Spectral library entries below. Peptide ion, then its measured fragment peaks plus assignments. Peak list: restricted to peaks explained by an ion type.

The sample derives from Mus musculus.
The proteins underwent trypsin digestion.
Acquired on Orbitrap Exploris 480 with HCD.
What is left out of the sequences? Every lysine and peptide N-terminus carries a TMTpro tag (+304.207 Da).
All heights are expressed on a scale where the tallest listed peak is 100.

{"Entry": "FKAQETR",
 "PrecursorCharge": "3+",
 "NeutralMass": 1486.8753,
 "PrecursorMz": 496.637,
 "ms2": {"158.094": [24, "y1-NH3+"], "175.120": [86, "y1+"], "259.142": [14, "y2-NH3+"], "276.169": [100, "y2+"], "305.217": [19, "cleaved tag"], "478.319": [15, "b3++"], "604.309": [14, "y5+"], "606.870": [21, "b5++"]}}
Confidence: confident

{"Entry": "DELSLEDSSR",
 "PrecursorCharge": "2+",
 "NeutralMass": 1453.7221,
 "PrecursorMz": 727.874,
 "ms2": {"158.093": [12, "y1-NH3+"], "175.120": [31, "y1+"], "245.126": [8, "y2-NH3+"], "262.153": [6, "y2+"], "331.175": [6, "y3-H2O+"], "332.159": [6, "y3-NH3+"], "349.185": [100, "y3+"], "420.244": [17, "b1+"], "446.202": [5, "y4-H2O+"], "447.186": [7, "y4-NH3+"], "464.213": [25, "y4+"], "549.288": [16, "b2+"], "662.372": [16, "b3+"], "706.341": [6, "y6+"], "718.867": [8, "parent-H2O++"], "731.394": [11, "b4-H2O+"], "749.405": [24, "b4+"], "793.372": [11, "y7+"], "862.490": [8, "b5+"], "906.459": [24, "y8+"], "991.535": [9, "b6+"], "1017.492": [8, "y9-H2O+"], "1035.502": [53, "y9+"], "1106.563": [16, "b7+"]}}
Confidence: confident